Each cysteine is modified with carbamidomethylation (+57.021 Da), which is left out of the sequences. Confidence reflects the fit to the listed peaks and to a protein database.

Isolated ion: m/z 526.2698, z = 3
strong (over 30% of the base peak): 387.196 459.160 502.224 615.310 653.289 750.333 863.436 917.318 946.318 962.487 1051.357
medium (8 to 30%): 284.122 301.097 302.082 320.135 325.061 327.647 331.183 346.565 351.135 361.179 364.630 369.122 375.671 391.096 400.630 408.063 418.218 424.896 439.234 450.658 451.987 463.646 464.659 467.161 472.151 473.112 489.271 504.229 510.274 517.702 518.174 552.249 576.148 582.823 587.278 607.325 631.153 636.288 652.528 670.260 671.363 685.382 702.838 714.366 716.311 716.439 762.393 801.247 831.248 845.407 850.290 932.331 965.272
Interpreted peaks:
- y3+ +PDR, 387.196
- y4+ +D, 502.224
- y5+ +I, 615.310
- y6+ +V, 714.366
- b6+, 653.289
- b7+ +P, 750.333
- b7++, 375.671
- b8+ +L, 863.436
- b9+ +V, 962.487
- b8-H2O+, 845.407
- internal ADP, 284.122
Interpretation: TEVHADPLVIDPDR
Chance of being right: 90%
Modifications: none
Chemical formula: C68H109N19O24
Calculated mass: 1575.7893 Da
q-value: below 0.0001
From protein: histidine kinase (phyK, A0A0H3CDH4)
Species: Caulobacter vibrioides
Order not shown by the fragments: T1-D6, P12-R14

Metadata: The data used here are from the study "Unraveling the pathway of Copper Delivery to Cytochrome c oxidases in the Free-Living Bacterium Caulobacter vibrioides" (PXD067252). organism=Caulobacter vibrioides NA1000. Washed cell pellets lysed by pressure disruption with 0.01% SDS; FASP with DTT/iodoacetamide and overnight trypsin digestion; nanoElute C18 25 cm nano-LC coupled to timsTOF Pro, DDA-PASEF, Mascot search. Sample details: strain: NA1000; material: whole cells. Proteolysis was carried out with trypsin. These spectra were measured on timsTOF Pro.